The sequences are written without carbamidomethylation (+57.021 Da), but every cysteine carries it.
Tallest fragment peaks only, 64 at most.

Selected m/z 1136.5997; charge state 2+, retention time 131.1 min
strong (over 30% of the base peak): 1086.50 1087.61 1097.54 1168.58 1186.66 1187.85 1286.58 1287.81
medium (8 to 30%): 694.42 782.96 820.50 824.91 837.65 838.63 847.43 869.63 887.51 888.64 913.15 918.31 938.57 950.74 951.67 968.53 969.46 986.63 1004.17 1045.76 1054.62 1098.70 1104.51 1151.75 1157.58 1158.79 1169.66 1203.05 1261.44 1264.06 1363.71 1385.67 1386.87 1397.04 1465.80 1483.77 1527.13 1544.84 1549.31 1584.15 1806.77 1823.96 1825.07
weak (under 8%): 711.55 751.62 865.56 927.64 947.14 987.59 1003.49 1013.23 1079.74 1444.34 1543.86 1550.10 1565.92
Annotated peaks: 1086.50 -> y11 | 1186.66 -> b12 | 1187.85 -> b12+i | 1286.58 -> y13 | 1168.58 -> b12-H2O | 1097.54 -> b11-H2O | 968.53 -> b10-H2O | 1823.96 -> b19 | 1157.58 -> y12 | 1169.66 -> b12-H2O+i | 1385.67 -> y14 | 887.51 -> b9 | 1825.07 -> b19+i | 986.63 -> b10 | 918.31 -> y9 | 1483.77 -> b15 | 1098.70 -> b11-H2O+i | 1465.80 -> b15-H2O | 1543.86 -> y16 | 711.55 -> b7-H2O | 987.59 -> b10+i | 1565.92 -> b16-NH3
ID: SLSQSLLGTVEAPAEVGAISLTE, probability 0.90
PTMs: none | Calculated monoisotopic mass: 2271.1846 Da | Mass error: +0.1 ppm | Intensity explained: 49% | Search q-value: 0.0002 | Order not fixed by the main ion series: S1-L7, G8-T9, P13-A14, V16-I19, S20-E23

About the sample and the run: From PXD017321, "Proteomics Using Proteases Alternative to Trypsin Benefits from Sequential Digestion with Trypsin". The origin of the sample is Schizosaccharomyces pombe OY26. Experimental condition: strain: oy26; material: whole cell lysate; extract: in-gel digest with GluC. Cleaved with Glu-C. The instrument was LTQ Orbitrap Elite, and the fragmentation method was CID. Low-resolution MS/MS; allow 0.5 m/z on fragment masses.